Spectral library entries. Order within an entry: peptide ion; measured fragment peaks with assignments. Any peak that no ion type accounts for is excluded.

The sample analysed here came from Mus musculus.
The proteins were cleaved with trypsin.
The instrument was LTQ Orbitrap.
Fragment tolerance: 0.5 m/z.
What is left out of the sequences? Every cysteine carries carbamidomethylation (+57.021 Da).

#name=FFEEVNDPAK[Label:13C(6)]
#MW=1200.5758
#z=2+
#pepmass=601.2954
No., Product m/z, abundance, Annotation
1, 267.1, 299, a2
2, 295.1, 257, b2
3, 321.4, 126, y3
4, 406.4, 23, b3-H2O
5, 424.2, 88, b3
6, 436.3, 74, y4
7, 454.3, 23, y8++
8, 550.4, 319, y5
9, 551.4, 18, y5 13C
10, 553.3, 110, b4
11, 592.6, 289, prec-H2O++
12, 624.4, 39, a5
13, 634.4, 31, b5-H2O
14, 649.4, 303, y6
15, 652.2, 115, b5
16, 760.6, 33, y7-H2O
17, 766.4, 29, b6
18, 778.5, 334, y7
19, 881.4, 133, b7
20, 889.4, 85, y8-H2O
21, 907.5, 1000, y8
22, 908.7, 17, y8 13C
23, 1054.5, 46, y9
Assignment confidence: 0.99

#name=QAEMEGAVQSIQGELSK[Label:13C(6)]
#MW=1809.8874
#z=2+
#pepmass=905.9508
No., Product m/z, abundance, Annotation
1, 353.4, 52, y3
2, 539.6, 108, y5
3, 571.3, 47, b5-H2O
4, 589.4, 53, b5
5, 629.2, 66, b6-NH3
6, 649.6, 36, y6-H2O
7, 650.4, 68, y6-NH3
8, 667.6, 143, y6
9, 700.4, 161, b7-NH3
10, 717.4, 48, b7
11, 742.0, 52, y14++
12, 780.6, 103, y7
13, 798.6, 99, b8-H2O
14, 799.3, 160, b8-NH3
15, 816.5, 153, b8
16, 867.7, 323, y8
17, 896.9, 1000, prec-H2O++
18, 926.5, 42, b9-H2O
19, 944.4, 105, b9
20, 977.7, 84, y9-H2O
21, 978.6, 111, y9-NH3
22, 995.7, 443, y9
23, 1094.6, 341, y10
24, 1126.6, 47, b11-H2O
25, 1144.5, 53, b11
26, 1165.8, 81, y11
27, 1222.9, 182, y12
28, 1272.6, 107, b12
29, 1312.8, 37, b13-NH3
30, 1352.0, 83, y13
31, 1440.8, 53, b14-H2O
32, 1458.6, 77, b14
33, 1482.9, 62, y14
34, 1571.9, 92, b15
35, 1611.9, 41, y15
36, 1658.9, 41, b16
Assignment confidence: 0.99

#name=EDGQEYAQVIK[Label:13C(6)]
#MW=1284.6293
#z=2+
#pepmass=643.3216
No., Product m/z, abundance, Annotation
1, 227.1, 80, b2-H2O
2, 266.3, 255, y2
3, 365.4, 309, y3
4, 412.2, 366, b4-H2O
5, 493.3, 642, y4
6, 521.4, 139, y9++
7, 541.3, 706, b5-H2O
8, 559.4, 99, b5
9, 564.4, 1000, y5
10, 634.3, 471, prec-H2O++
11, 704.3, 516, b6-H2O
12, 722.3, 85, b6
13, 727.7, 936, y6
14, 775.3, 370, b7-H2O
15, 793.6, 113, b7
16, 856.7, 775, y7
17, 903.5, 100, b8-H2O
18, 984.5, 138, y8
19, 985.4, 74, y8 13C
20, 1002.5, 759, b9-H2O
21, 1020.5, 191, b9
22, 1041.7, 212, y9
23, 1115.6, 911, b10-H2O
24, 1133.6, 493, b10
Assignment confidence: 0.99

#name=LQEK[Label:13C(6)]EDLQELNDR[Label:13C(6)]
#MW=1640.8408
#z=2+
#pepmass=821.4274
No., Product m/z, abundance, Annotation
1, 242.3, 43, b2
2, 371.3, 104, b3
3, 375.3, 45, b6++
4, 410.3, 155, y3
5, 523.4, 366, y4
6, 524.4, 64, y4 13C
7, 616.5, 94, b5-H2O
8, 634.4, 264, b5
9, 636.5, 297, y10++
10, 652.5, 449, y5
11, 701.0, 555, y11++
12, 749.4, 386, b6
13, 750.6, 54, b6 13C
14, 756.2, 353, y12-H2O++
15, 763.5, 111, y6-NH3
16, 780.5, 371, y6
17, 812.4, 299, prec-H2O++
18, 862.5, 132, b7
19, 893.5, 863, y7
20, 894.6, 107, y7 13C
21, 972.8, 58, b8-H2O
22, 990.7, 142, b8
23, 1008.7, 754, y8
24, 1009.6, 126, y8 13C
25, 1101.6, 47, b9-H2O
26, 1119.6, 372, b9
27, 1120.7, 107, b9 13C
28, 1137.5, 1000, y9
29, 1138.7, 118, y9 13C
30, 1232.7, 133, b10
31, 1253.9, 43, y10-H2O
32, 1271.9, 264, y10
33, 1382.8, 137, y11-H2O
34, 1384.0, 49, y11-H2O 13C
35, 1400.8, 291, y11
36, 1461.8, 355, b12
37, 1462.8, 82, b12 13C
Assignment confidence: 0.99